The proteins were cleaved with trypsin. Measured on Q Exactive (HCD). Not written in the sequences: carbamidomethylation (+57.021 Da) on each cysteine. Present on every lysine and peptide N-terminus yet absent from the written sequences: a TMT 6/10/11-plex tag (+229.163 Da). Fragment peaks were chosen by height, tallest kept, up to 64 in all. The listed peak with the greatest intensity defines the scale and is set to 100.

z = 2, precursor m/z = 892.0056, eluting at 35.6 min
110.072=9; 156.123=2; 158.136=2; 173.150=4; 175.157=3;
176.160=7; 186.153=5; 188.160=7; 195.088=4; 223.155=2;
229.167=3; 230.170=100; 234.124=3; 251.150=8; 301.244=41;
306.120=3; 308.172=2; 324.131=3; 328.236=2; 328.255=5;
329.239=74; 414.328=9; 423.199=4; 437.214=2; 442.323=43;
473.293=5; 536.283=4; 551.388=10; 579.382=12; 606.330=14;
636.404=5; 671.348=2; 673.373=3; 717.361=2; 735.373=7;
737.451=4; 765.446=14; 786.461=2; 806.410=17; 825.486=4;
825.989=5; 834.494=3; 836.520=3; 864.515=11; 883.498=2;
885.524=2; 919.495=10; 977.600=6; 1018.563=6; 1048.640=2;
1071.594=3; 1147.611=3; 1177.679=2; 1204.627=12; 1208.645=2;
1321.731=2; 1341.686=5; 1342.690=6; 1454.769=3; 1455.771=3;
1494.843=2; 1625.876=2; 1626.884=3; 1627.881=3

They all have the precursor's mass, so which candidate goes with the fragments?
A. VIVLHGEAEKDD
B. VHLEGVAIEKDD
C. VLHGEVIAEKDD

Option C. The counts of b and y ions that match are 12 for A, 13 for B and 20 for C.

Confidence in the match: very high
What each peak is:
110.072 Imm-H
195.088 int(HG)
223.155 int(LH-CO)
230.170 cleaved tag
251.150 int(LH)
301.244 a1
306.120 int(HGE-H2O)
308.172 int(LHG)
324.131 int(HGE)
329.239 b1
414.328 a2
423.199 int(HGEV)
437.214 int(LHGE)
442.323 b2
473.293 int(KD)
551.388 a3
579.382 b3
606.330 y3
636.404 b4
671.348 y10^2+
673.373 int(AEKD)
717.361 y4-H2O
735.373 y4
737.451 a5
765.446 b5
806.410 y5
825.486 b11^2+
825.989 b11^2+ iso1
836.520 a6
864.515 b6
883.498 p-NH3^2+
919.495 y6
977.600 b7
1018.563 y7
1048.640 b8
1147.611 y8
1177.679 b9
1204.627 y9
1341.686 y10
1342.690 y10 iso1
1454.769 y11
1455.771 y11 iso1